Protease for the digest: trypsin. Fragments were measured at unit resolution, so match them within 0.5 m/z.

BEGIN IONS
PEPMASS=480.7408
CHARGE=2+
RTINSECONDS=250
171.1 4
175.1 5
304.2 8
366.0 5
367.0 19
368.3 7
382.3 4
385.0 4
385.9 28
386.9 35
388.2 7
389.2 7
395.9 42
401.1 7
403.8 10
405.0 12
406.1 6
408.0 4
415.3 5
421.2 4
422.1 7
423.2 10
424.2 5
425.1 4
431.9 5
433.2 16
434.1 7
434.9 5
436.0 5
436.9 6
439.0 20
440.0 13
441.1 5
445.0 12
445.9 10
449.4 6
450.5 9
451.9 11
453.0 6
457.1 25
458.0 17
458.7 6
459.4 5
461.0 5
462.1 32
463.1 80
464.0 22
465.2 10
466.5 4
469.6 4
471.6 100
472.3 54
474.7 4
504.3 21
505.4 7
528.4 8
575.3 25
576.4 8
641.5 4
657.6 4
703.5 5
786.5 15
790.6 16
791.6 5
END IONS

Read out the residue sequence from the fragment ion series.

From precursor m/z 480.7408 and charge 2+, the neutral mass comes to 959.467 Da.

Starting from water plus a proton (19.018), the y series reads from the C-terminus:
y1 175.1: +156.1 = R
y2 304.2: +129.1 = E
y3 433.2: +129.0 = E
y4 504.3: +71.1 = A
y5 575.3: +71.0 = A
y6 703.5: +128.2 = K/Q
y7 790.6: +87.1 = S
Gap from the last y ion to MH+: 169.9 = a gap consistent with A + V, or G + L/I

b ladder, read from the N-terminal end, beginning with a proton (1.007):
b2 171.1: +170.1 = a gap consistent with A + V, or G + L/I
b? 457.1: +286.0 = a gap of unknown composition
b? 528.4: +71.3 = A
b? 786.5: +258.1 = a mass that would fit E + E
Difference between MH+ less water and the last b ion: 156.0 = R

These singly charged ions give only part of the sequence: [170.1 Da]S(K/Q)AAEER.

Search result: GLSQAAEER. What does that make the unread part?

170.1: GL, 170.106 by calculation
The peptide's calculated mass is 959.467 Da.

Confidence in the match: 99%
Identified fragments: 175.1 is y(1)+; 304.2 is y(2)+; 433.2 is y(3)+; 504.3 is y(4)+; 575.3 is y(5)+; 703.5 is y(6)+; 790.6 is y(7)+; 395.9 is y(7)++; 171.1 is b(2)+; 457.1 is b(5)+; 528.4 is b(6)+; 786.5 is b(8)+; 415.3 is y(3)-H2O+; 386.9 is y(7)-H2O++; 368.3 is b(4)-H2O+; 471.6 is p-H2O++; 505.4 is y(4)+ M+1; 576.4 is y(5)+ M+1; 791.6 is y(7)+ M+1